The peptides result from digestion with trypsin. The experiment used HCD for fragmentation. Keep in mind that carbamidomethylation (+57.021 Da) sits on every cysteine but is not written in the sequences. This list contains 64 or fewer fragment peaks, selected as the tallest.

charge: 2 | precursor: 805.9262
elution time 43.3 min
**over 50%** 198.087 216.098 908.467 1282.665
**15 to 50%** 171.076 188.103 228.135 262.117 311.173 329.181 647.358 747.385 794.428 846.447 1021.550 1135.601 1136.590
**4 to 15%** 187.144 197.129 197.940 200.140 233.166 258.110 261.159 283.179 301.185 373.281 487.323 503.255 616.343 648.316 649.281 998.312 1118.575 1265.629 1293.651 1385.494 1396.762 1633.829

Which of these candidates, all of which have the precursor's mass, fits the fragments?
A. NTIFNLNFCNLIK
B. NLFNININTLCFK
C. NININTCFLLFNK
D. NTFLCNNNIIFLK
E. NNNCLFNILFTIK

A
How many b and y ions match? 10 for A, 1 for B, 2 for C, 2 for D and 0 for E.

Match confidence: 99%
Peak labels: 188.10 -> a2 | 198.09 -> b2-H2O | 200.14 -> internal-NL-CO | 216.10 -> b2 | 228.14 -> internal-NL | 233.17 -> internal-IF-CO | 261.16 -> internal-IF | 262.12 -> internal-FN | 301.19 -> a3 | 311.17 -> b3-H2O | 329.18 -> b3 | 373.28 -> y3 | 487.32 -> y4 | 647.36 -> y5 | 794.43 -> y6 | 908.47 -> y7 | 1021.55 -> y8 | 1118.58 -> y9-NH3 | 1135.60 -> y9 | 1265.63 -> y10-NH3 | 1282.67 -> y10